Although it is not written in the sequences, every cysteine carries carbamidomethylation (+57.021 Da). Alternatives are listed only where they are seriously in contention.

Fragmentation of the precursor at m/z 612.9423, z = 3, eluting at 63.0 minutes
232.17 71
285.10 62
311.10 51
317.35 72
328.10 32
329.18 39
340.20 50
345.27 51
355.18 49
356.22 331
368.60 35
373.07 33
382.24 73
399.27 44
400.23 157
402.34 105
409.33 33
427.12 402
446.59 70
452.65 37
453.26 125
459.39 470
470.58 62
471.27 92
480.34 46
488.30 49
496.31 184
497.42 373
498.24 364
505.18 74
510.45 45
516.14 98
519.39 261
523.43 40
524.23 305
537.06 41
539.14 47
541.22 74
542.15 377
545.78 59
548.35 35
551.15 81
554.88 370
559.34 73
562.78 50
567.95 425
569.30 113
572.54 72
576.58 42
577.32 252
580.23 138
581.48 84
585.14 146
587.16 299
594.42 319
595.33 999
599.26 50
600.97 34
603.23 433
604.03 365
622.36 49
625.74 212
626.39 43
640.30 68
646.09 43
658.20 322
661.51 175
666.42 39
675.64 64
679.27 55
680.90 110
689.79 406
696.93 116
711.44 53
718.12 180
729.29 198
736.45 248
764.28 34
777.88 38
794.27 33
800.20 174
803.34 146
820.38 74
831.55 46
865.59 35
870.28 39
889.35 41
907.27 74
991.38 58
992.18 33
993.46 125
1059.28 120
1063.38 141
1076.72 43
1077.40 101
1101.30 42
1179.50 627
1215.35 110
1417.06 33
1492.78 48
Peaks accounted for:
232.17	y2+ +GR
345.27	y3+ +L
402.34	y4+ +G
459.39	y5+ +G
622.36	y6+ +Y
679.27	y7+ +G
736.45	y8+ +G
519.39	y11++ +DGE
554.88	y12++ +A
1179.50	y13+ +A
625.74	y14++ +A
661.51	y15++ +A
696.93	y16++ +A
516.14	b7+
587.16	b8+ +A
658.20	b9+ +A
729.29	b10+ +A
800.20	b11+ +A
1101.30	b14+ +DGE
551.15	b14++
580.23	b15++ +G
1215.35	b16+ +G
689.79	b17++ +Y
718.12	b18++ +G
803.34	b20++ +GL
427.12	b6-H2O+
569.30	b8-H2O+
640.30	b9-H2O+
542.15	b14-H2O++
680.90	b17-H2O++
Proposed sequence: GGDSGAAAAAADGEGGYGGLGR (high, 99%)
Modifications: none; Elemental formula: C73H113N25O31; Monoisotopic mass: 1835.8034 Da; Precursor error: +0.9 ppm; Bond coverage: 13 of 21; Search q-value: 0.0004; Taxon: Trichonephila clavipes; Stretches of unproven order: G1-A6, D12-E14, G21-R22

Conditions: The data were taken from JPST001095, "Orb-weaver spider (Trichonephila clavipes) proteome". The sample was sourced from Trichonephila clavipes. The sample: material: dragline silk. The proteins had been digested by trypsin. Tandem mass spectra were obtained on LTQ Orbitrap. Expect fragment mass errors of up to 0.5 m/z.